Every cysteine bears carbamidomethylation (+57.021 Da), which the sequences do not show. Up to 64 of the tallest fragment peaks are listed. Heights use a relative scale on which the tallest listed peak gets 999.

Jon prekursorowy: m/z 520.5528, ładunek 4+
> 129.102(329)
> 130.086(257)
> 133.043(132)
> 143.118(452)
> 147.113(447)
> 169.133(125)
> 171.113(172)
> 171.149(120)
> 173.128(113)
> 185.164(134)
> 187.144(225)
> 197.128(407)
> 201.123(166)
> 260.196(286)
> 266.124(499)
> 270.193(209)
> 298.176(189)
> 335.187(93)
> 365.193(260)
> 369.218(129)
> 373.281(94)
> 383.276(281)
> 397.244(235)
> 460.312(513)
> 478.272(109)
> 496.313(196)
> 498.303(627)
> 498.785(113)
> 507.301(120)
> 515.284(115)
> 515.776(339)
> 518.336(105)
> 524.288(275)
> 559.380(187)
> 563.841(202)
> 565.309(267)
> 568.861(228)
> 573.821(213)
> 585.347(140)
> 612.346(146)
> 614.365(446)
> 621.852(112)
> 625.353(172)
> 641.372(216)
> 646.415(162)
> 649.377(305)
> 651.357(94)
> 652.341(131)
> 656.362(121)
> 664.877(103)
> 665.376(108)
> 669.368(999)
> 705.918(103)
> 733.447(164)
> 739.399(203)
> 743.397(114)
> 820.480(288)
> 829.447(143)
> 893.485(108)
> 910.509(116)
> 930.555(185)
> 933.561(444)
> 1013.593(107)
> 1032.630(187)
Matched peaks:
  129.102 y1-H2O
  130.086 y1-NH3
  143.118 int GL-CO
  147.113 y1
  171.113 int GL
  173.128 int LS-CO
  187.144 y3++
  201.123 int LS
  260.196 y2
  266.124 int GAH
  270.193 b2
  335.187 b6++
  365.193 int GAHV
  373.281 y3
  383.276 b3
  460.312 y4
  498.303 b4
  515.284 b10-H2O++
  515.776 b10-NH3++
  524.288 b10++
  559.380 y5
  565.309 b11-NH3++
  573.821 b11++
  585.347 y11++
  612.346 b5
  621.852 b12-NH3++
  641.372 a6
  646.415 y6
  649.377 y13++
  651.357 b6-H2O
  652.341 b6-NH3
  664.877 b13-H2O++
  665.376 b13-H2O++ M+1
  669.368 b6
  705.918 y14++
  733.447 y7
  820.480 y8
  893.485 b9-NH3
  910.509 b9
  933.561 y9
  1032.630 y10
Top hit: RLIDNGLGAHVLSSSVSLLK 0.99
Calculated monoisotopic mass: 2078.1848 Da; Mass error: -1.3 ppm; Cleavages seen: 17 of 19; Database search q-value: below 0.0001; Organism: Trichoplusia ni; Precursor neutral mass: 2078.182 Da; Order not shown by the fragments: R1-L2, G8-A9

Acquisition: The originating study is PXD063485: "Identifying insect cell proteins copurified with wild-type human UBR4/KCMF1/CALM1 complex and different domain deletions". Sample species: Trichoplusia ni. Digestion was done with trypsin. The instrument in this experiment was Orbitrap Exploris 480; ions were fragmented by HCD.